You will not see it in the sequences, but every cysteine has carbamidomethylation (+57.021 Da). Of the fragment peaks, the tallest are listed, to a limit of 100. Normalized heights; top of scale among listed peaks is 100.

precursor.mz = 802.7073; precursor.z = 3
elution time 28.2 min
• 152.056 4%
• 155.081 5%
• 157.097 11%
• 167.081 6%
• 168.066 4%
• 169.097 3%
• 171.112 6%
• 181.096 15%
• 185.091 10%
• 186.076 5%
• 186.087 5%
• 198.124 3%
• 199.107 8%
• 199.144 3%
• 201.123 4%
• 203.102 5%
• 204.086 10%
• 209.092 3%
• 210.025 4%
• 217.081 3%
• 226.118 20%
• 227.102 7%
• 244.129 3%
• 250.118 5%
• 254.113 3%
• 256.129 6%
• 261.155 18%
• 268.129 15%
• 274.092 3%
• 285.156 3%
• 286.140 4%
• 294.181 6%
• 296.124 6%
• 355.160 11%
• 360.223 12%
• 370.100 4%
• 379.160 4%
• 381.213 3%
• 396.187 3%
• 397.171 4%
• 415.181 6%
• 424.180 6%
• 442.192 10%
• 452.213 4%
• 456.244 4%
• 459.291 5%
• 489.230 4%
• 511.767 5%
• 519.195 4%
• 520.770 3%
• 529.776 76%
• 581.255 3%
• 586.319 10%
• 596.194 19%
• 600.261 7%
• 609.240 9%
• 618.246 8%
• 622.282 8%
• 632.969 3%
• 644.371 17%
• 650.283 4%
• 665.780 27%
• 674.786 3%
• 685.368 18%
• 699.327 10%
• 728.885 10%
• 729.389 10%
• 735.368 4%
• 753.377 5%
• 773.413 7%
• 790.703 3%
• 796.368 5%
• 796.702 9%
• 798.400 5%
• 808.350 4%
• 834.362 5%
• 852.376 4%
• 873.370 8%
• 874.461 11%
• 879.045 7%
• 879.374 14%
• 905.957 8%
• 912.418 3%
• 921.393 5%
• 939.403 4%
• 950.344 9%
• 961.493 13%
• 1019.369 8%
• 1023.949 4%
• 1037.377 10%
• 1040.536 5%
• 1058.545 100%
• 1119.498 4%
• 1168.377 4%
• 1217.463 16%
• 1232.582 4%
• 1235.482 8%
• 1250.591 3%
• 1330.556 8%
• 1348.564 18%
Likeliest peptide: TTS(ph)PEPQESPTLPSTEGQVVNK
ID confidence: 80%
Close rivals: T(ph)TSPEPQESPTLPSTEGQVVNK - 10%; TT(ph)SPEPQESPTLPSTEGQVVNK - 5%
Same sequence; the site is what is uncertain.
Ions assigned for the leading candidate: 1058.545 -> y10; 529.776 -> y10(2+); 226.118 -> int(PQ); 596.194 -> b5; 685.368 -> y13(2+); 261.155 -> y2; 1348.564 -> b12; 644.371 -> y6; 1217.463 -> b11-18; 268.129 -> int(SPT-18); 181.096 -> int(PT-18); 961.493 -> y9; 360.223 -> y3; 874.461 -> y8; 355.160 -> int(EPQ); 185.091 -> b2-18; 442.192 -> int(PQES); 729.389 -> y14(2+) iso1; 728.885 -> y14(2+); 1037.377 -> b9; 586.319 -> y11(2+); 796.702 -> p-18(3+); 950.344 -> b8; 1235.482 -> b11; 905.957 -> y17(2+); 199.107 -> int(PT); 1330.556 -> b12-18; 1019.369 -> b9-18; 773.413 -> y7; 227.102 -> int(PE); 600.261 -> int(PSTEGQ); 415.181 -> int(ESPT); 171.112 -> int(PT-28); 294.181 -> y5(2+); 1040.536 -> y10-18; 203.102 -> b2; 459.291 -> y4; 186.087 -> int(GQ); 852.376 -> b8-98; 370.100 -> b3; 286.140 -> int(SPT); 939.403 -> b9-98; 452.213 -> int(PEPQ); 199.144 -> int(VV); 520.770 -> y10-18(2+); 209.092 -> int(PE-18); 1250.591 -> b12-98; 198.124 -> int(PQ-28); 217.081 -> int(ES); 244.129 -> y2-17; 581.255 -> int(PEPQE); 285.156 -> int(GQV)

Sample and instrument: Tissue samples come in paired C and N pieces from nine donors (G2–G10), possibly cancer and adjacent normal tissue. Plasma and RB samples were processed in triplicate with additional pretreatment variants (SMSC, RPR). Digestion of the proteins employed trypsin. Precursor fragmentation: HCD.